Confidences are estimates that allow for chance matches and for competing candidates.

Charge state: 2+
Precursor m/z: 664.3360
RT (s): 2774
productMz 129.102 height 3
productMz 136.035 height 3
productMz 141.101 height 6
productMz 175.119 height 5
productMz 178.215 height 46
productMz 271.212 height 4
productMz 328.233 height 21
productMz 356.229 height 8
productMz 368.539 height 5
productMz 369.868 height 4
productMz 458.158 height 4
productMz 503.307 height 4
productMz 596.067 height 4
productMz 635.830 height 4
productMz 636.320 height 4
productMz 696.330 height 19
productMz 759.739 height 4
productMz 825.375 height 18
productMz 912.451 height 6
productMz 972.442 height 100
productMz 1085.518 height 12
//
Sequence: K(gg)IFEYETQR, 0.99
Intensity explained: 64%
Bond coverage: 5 of 8
Protein's organism: Homo sapiens
Measured neutral mass: 1326.657 Da
Matched peaks: y7 at 972.442; a2 at 328.233; y5 at 696.330; y6 at 825.375; y8 at 1085.518; b2 at 356.229; y1 at 175.119

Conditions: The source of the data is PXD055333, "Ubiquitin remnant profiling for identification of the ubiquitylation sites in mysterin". Derived from Homo sapiens. Conditions of this sample: strain: HEK293T; material: cells; genotype: mysterin RZ finger mutant (H4509A) overexpression; extract: K-ε-GG ubiquitin remnant peptide enrichment. Digestion enzyme: trypsin. The instrument in this experiment was Orbitrap Fusion Lumos; ions were fragmented by HCD.